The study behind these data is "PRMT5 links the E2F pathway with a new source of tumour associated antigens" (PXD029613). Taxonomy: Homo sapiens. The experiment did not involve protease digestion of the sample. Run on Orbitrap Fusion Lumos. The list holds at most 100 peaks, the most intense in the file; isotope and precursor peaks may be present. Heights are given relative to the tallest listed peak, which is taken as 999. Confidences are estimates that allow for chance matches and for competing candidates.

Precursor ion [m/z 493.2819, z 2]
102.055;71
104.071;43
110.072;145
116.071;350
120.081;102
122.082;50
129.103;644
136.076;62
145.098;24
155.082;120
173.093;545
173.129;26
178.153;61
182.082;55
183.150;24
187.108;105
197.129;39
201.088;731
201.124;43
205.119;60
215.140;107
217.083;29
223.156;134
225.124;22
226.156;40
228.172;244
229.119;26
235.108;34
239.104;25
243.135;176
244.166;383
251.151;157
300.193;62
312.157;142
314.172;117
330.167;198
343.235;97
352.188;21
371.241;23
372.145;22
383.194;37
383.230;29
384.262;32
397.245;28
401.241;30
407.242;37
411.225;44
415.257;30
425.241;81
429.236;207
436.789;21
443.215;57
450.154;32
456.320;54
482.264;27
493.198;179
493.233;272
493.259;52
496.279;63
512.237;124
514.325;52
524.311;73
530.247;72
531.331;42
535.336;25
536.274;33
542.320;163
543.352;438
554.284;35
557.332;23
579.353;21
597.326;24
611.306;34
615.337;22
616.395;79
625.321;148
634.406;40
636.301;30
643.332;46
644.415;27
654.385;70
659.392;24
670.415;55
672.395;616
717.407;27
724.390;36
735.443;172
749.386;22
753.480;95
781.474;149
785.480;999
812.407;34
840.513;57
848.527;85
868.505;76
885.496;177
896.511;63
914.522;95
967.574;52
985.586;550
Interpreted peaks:
y1+ +P	116.071
y2+ +K	244.166
y3+ +V	343.235
y4+ +I	456.320
y5+ +S	543.352
y6+ +E	672.395
y7+ +I	785.480
y8+ +E	914.522
b2+ +AE	201.088
b3+ +I	314.172
b4+ +E	443.215
b5+ +S	530.247
b6+ +I	643.332
y2-H2O+	226.156
y6-H2O+	654.385
y8-H2O+	896.511
b5-H2O+	512.237
b6-H2O+	625.321
b7-H2O+	724.390
a2+	173.093
a6+	615.337
SI-CO internal	173.129
SI internal	201.124
EI-CO internal	215.140
ES internal	217.083
EI-H2O internal	225.124
VK internal	228.172
EI internal	243.135
SIV internal	300.193
IES-H2O internal	312.157
IES internal	330.167
ESIV internal	429.236
imm E	102.055
Sequence: AEIESIVKP
Estimated probability: 0.99
Modified residues: none; Formula: C44H76N10O15; Precursor mass error: +0.1 ppm; Intensity explained: 55%; Cleavages seen: 8 of 8; From protein: Reticulon-4 (RTN4, Q9NQC3); Residues whose order the peaks leave open: none